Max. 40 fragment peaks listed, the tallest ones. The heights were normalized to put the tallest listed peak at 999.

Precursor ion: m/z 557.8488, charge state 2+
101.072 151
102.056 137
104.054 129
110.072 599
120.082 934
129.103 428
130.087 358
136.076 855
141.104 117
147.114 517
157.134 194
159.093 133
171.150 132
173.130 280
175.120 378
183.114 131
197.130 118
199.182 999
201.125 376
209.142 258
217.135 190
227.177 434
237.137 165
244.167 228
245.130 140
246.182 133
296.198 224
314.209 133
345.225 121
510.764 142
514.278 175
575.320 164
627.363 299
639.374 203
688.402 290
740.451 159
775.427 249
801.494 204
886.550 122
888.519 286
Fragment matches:
175.120: y1
345.225: y3
575.320: y5
688.402: y6
801.494: y7
201.125: b2
314.209: b3
183.114: b2-H2O
296.198: b3-H2O
173.130: a2
102.056: immonium E
Likeliest peptide: LSLLLTEGIR 99%
Elemental formula: C50H91N13O15
Precursor error: +6.5 ppm
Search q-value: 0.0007
Protein: Pex17p (PEX17, A0A1D8PI79)
Location: 149-158
Organism: Candida albicans
Neutral mass: 1113.683 Da

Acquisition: Sample source (organism): Candida albicans. Conditions of this sample: material: isolated mitochondria; extract: FASP trypsin digest. enzyme=trypsin. The spectra come from LTQ Orbitrap Elite, and fragmentation was by HCD.